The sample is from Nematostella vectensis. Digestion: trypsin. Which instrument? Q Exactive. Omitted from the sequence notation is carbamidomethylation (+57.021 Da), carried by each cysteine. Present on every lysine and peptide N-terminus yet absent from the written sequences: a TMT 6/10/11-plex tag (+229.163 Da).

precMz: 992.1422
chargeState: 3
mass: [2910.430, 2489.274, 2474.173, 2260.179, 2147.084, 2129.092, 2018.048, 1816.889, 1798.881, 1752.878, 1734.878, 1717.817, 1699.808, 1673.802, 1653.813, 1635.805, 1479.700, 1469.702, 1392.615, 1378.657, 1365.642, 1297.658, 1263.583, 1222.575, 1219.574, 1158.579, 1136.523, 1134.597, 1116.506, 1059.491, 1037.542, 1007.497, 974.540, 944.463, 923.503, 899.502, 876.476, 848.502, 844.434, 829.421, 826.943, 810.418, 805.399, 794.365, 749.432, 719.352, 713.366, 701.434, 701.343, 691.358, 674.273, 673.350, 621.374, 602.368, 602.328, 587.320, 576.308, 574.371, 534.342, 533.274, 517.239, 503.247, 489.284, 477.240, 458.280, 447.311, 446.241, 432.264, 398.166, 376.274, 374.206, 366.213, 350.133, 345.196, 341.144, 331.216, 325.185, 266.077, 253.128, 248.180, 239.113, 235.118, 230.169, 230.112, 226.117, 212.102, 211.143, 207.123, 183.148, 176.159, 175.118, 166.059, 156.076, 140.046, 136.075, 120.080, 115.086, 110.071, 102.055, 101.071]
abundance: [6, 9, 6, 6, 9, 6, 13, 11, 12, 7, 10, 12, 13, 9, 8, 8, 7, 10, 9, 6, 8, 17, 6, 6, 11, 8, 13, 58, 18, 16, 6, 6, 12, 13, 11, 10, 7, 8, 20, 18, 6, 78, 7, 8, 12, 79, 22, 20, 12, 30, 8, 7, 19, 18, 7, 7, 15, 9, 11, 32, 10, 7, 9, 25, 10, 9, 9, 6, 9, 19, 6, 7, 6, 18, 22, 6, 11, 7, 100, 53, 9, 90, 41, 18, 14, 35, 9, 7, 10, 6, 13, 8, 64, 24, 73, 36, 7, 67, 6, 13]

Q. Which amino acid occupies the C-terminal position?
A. Arginine, i.e. R.

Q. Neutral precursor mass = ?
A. Mass (neutral) 2973.405 Da, computed as (m/z − 1.00728) × 3.

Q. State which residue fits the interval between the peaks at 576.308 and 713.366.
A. Spacing 137.058 -> histidine (H), residue mass 137.059.

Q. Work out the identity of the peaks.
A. y1 +R 175.118, y4 +SSQ 477.240, y5 +V 576.308, y6 +H 713.366, y7 +P 810.418, y8 +L 923.503, y9 +N 1037.542, y10 +P 1134.597, y11 +Y 1297.658, y13 +GD 1469.702, b1 +D 345.196, b2 +T 446.241, b3 +S 533.274, b4 +W 719.352, b6 +PQ 944.463, b7 +D 1059.491, b8 +G 1116.506, b9 +F 1263.583, b10 +E 1392.615, b4-H2O 701.343, a4 691.358, PNL internal 325.185, PQD internal 341.144, PQDG internal 398.166, PQDGFE internal 674.273, imm Q 101.071, imm E 102.055, imm H 110.071, imm F 120.080, imm Y 136.075, cleaved tag 230.169

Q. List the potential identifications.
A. DTSWPQDGFELGDYPNLPHVSSQR
P(correct): 99%